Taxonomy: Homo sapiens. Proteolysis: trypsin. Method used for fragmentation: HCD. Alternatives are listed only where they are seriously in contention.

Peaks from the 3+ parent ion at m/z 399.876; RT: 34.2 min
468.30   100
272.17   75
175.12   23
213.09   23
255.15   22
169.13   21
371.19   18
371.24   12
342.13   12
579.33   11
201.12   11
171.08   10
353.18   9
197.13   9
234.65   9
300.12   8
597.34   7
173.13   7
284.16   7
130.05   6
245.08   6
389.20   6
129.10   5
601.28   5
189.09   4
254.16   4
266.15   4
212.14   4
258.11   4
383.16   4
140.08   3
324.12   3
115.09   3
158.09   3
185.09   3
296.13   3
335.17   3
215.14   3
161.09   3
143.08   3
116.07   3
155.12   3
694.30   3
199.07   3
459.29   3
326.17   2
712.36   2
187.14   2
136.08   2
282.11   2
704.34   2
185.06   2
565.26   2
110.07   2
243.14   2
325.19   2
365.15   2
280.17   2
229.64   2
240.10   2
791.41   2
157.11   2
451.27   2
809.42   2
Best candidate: LSTSPDEPVPR, confident, 99%
Modifications: none
Molecular formula: C51H84N14O19
Calculated mass: 1196.6037 Da
Share of listed intensity explained: 82%
Bond coverage: 7 of 10
Protein: Long-chain fatty acid transport protein 6 (SLC27A6, Q9Y2P4)
Location: 197-207
Organism: Homo sapiens
Observed mass: 1196.606 Da
Peak labels: 157.11 -> y1-H2O, 158.09 -> y1-NH3, 161.09 -> internal ST-CO, 169.13 -> internal PV-CO, 171.08 -> internal ST-H2O, 173.13 -> a2, 175.12 -> y1, 185.09 -> internal SP, 189.09 -> internal ST, 197.13 -> internal PV, 201.12 -> b2, 213.09 -> internal PD, 234.65 -> y4 2+, 245.08 -> internal DE, 254.16 -> y2-H2O, 255.15 -> y2-NH3, 272.17 -> y2, 282.11 -> internal SPD-H2O, 284.16 -> b3-H2O, 300.12 -> internal SPD, 324.12 -> internal PDE-H2O, 326.17 -> internal EPV, 342.13 -> internal PDE, 371.19 -> b4-H2O, 371.24 -> y3, 389.20 -> b4, 451.27 -> y4-NH3, 468.30 -> y4, 579.33 -> y5-H2O, 597.34 -> y5, 601.28 -> b6, 791.41 -> y7-H2O, 809.42 -> y7